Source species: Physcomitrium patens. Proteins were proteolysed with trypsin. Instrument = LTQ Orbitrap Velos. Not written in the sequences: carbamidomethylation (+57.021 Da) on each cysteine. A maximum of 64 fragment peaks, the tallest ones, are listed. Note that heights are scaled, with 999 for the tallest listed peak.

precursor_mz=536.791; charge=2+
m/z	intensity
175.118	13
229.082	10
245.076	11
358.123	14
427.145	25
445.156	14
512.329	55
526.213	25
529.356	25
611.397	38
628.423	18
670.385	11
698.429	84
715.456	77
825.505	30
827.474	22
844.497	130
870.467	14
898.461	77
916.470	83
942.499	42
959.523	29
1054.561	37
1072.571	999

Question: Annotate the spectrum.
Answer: precursor = 1072.57 | y7 = 844.50 | y6-17 = 698.43 | b8 = 898.46 | y6 = 715.46 | y4-17 = 512.33 | y8-17 = 942.50 | y5-17 = 611.40 | y8 = 959.52 | b4-18 = 427.15 | b5-18 = 526.21 | y4 = 529.36 | y7-17 = 827.47 | y5 = 628.42 | a8 = 870.47 | b4 = 445.16 | b3 = 358.12 | y1 = 175.12 | b2 = 229.08

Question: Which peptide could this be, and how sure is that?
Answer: [+42.0106]-ADESVVVRR - 99%

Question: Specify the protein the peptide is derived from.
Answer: Ubiquitin thioesterase OTU (LOC112277656, A0A7I4CYF6), residues 13 to 21.

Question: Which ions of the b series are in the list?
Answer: b2, b3, b4 and b8.

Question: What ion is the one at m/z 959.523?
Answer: m/z 959.523 is identified as y8, representing the last 8 residues (DESVVVRR), charge 1+.

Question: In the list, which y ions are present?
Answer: y1, y4, y5, y6, y7 and y8.